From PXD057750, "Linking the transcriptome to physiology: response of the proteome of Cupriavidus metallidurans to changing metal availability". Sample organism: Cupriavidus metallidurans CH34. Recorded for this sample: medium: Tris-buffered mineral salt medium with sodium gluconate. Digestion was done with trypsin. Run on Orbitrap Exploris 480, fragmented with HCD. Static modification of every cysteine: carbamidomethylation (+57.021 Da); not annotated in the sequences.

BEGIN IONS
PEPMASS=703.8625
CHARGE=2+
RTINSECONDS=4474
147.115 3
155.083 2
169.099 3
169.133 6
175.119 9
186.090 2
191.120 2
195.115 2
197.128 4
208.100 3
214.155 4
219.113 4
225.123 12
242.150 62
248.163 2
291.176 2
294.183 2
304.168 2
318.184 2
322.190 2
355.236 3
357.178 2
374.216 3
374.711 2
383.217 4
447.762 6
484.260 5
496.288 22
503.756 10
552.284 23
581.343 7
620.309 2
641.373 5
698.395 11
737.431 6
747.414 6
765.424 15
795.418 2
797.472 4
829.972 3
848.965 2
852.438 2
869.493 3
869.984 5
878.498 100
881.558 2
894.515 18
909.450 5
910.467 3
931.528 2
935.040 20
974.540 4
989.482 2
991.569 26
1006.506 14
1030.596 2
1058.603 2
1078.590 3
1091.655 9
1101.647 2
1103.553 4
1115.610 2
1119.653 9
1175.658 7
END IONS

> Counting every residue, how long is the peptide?
14 residues in total.

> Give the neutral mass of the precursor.
Multiplying (m/z − 1.00728) by 2 gives a neutral mass of 1405.710 Da.

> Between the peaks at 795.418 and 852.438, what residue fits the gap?
Gap of 57.020 observed, consistent with residue mass 57.021 for glycine (G).

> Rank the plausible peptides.
VGFPPGGPVDTHAR
Conf.: confident

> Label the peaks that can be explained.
{"175.119": "y1", "383.217": "y3", "484.260": "y4", "795.418": "y7", "852.438": "y8", "909.450": "y9", "1006.506": "y10", "503.756": "y10++", "1103.553": "y11", "552.284": "y11++", "304.168": "b3", "989.482": "y10-NH3"}